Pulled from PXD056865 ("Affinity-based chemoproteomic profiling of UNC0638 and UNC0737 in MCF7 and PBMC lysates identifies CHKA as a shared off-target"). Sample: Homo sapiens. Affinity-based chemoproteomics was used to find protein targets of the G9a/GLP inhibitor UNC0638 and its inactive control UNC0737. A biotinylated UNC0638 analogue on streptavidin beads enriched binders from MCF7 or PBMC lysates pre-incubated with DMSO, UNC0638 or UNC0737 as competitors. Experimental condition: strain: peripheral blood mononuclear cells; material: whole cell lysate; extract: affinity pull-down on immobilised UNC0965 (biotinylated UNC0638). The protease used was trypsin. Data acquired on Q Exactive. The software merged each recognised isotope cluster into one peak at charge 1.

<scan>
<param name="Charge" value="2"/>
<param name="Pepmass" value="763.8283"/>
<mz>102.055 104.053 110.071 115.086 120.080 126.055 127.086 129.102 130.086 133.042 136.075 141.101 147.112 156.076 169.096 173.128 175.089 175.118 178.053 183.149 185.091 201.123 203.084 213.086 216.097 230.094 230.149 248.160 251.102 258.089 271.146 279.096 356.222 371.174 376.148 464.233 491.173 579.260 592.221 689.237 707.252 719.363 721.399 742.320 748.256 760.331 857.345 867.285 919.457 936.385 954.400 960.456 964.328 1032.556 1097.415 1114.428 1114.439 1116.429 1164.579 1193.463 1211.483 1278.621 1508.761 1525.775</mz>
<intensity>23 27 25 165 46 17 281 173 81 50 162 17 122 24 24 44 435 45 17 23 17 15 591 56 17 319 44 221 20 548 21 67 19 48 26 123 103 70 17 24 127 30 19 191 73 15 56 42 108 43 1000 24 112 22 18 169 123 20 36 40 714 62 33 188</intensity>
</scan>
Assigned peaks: 147.112 = y1+, 248.160 = y2+, 464.233 = y4+, 579.260 = y5+, 742.320 = y6+, 857.345 = y7+, 954.400 = y8+, 1114.439 = y9+, 1211.483 = y10+, 203.084 = b2+, 129.102 = y1-H2O+, 130.086 = y1-NH3+, 230.149 = y2-H2O+, 936.385 = y8-H2O+, 1193.463 = y10-H2O+, 175.089 = a2+, 185.091 = PD-CO internal, 213.086 = PD internal, 230.094 = PC(+57.02)-CO internal, 251.102 = DY-CO internal, 258.089 = PC(+57.02) internal, 279.096 = DY internal, 371.174 = LPC(+57.02) internal, 376.148 = PDY internal, 491.173 = PDYD internal, 592.221 = PDYDT internal, 707.252 = PDYDTD internal, 748.256 = PC(+57.02)PDYD internal, 104.053 = imm M, 133.042 = imm C(cam), 136.075 = imm Y
Sequence: AMLPC(+57.02)PDYDTDTK
P(correct): 99%
PTMs: carbamidomethylation on C5
Elemental formula: C64H99N15O24S2
Calculated monoisotopic mass: 1525.6429 Da
Precursor error: -0.5 ppm
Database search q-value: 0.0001
Source protein: Activating signal cointegrator 1 complex subunit 3 (ASCC3, Q8N3C0)
Position in protein: 1902-1914
Measured neutral mass: 1525.642 Da
Residues whose order the peaks leave open: A1-M2, T10-D11